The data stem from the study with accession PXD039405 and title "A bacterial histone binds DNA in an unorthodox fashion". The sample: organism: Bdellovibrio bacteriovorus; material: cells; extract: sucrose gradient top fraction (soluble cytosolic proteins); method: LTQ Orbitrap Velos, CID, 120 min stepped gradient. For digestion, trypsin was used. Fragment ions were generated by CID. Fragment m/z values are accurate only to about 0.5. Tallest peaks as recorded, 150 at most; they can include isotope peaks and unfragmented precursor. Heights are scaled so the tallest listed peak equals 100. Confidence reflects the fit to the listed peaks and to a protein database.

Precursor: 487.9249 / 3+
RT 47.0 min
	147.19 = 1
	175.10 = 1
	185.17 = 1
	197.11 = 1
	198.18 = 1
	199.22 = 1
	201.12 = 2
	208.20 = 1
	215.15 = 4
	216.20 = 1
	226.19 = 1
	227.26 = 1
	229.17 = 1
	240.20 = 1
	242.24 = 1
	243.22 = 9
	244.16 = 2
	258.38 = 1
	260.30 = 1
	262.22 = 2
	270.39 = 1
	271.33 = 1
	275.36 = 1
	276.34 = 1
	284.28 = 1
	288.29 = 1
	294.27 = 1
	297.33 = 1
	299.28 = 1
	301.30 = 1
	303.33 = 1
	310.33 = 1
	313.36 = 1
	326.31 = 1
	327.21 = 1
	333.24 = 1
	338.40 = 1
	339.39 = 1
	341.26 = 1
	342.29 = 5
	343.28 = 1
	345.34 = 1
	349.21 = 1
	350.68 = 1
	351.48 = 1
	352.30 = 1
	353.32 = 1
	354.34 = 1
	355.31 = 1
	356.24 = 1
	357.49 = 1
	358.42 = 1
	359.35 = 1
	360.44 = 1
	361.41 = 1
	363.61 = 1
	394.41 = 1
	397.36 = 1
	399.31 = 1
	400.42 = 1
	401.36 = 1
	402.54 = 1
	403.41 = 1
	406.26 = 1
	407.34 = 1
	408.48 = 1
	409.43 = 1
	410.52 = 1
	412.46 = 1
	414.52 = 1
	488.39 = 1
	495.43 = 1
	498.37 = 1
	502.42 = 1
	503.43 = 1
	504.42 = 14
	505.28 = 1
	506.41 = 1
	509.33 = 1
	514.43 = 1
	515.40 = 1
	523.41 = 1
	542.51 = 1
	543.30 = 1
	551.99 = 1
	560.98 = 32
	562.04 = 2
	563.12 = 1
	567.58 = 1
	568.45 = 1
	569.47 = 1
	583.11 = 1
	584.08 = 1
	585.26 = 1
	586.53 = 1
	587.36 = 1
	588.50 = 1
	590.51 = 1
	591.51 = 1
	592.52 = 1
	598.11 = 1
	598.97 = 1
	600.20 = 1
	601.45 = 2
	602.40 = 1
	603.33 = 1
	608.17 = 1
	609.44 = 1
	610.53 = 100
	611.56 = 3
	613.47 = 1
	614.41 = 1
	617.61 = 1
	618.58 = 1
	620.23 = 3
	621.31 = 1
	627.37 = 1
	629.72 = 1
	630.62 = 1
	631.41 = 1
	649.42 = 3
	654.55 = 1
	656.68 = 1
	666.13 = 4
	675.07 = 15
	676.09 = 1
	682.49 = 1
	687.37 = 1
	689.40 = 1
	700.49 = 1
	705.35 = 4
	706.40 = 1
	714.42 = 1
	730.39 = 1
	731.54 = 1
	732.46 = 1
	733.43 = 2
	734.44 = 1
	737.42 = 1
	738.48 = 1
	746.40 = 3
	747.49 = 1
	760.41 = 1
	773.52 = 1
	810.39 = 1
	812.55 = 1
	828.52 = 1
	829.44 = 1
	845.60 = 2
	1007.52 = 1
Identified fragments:
705.35,y6
504.42,y9²⁺
560.98,y10²⁺
610.53,y11²⁺
675.07,y12²⁺
243.22,b2
342.29,b3
666.13,y12-H2O²⁺
649.42,b12-H2O²⁺
215.15,a2
706.40,y6+i
Ranked matches:
#1 IEVISSKPC[Carbamidomethyl]ATEK, 99%
Modifications: carbamidomethylation on C9; Molecular formula: C62H108N16O22S; Precursor error: -1.1 ppm; Backbone bonds with an ion: 5 of 12; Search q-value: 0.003; Protein match: NADP-dependent malic enzyme (B9G79_09885, A0A1Z3N8R4); Taxon: Bdellovibrio bacteriovorus; Precursor neutral mass: 1460.753 Da; Residues the ladder does not order: S5-K7, P8-K13